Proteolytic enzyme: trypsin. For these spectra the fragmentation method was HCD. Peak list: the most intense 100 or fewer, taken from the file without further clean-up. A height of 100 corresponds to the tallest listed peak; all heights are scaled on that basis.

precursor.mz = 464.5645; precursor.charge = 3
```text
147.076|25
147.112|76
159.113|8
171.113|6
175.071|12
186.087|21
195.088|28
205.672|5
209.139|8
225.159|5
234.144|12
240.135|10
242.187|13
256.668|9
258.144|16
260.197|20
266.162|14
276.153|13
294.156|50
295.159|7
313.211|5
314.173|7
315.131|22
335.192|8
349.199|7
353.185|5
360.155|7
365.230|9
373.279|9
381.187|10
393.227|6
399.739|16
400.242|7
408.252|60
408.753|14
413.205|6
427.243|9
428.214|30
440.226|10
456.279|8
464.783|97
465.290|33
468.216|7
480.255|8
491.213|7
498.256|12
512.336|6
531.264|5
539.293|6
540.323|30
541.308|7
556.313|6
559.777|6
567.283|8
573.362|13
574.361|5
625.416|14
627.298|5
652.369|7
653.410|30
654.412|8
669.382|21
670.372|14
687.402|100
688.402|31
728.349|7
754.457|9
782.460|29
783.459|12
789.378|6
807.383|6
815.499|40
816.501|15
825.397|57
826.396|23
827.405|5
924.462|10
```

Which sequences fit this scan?
SSVGHVPTEYTSK, high

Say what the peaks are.
ion	m/z
a(2)	147.076
y(1)	147.112
b(2)	175.071
y(2)	234.144
int VGH	294.156
int VGH M+1	295.159
y(3)	335.192
int SVGH	381.187
int VGHV	393.227
y(7)²⁺	413.205
a(5)	440.226
b(5)	468.216
int PTEY	491.213
y(4)	498.256
y(9)²⁺	531.264
a(6)	539.293
y(10)²⁺	559.777
b(6)	567.283
y(5)	627.298
y(6)	728.349
y(7)-H2O	807.383
y(7)	825.397
y(7) M+1	826.396
y(7) M+2	827.405
y(8)	924.462
Probably mixed in: IKNAELIK/2 at m/z 464.79, with b(2) 242.187, y(2) 260.197, y(3) 373.279, y(5) 573.362, y(6) 687.402, y(7) 815.499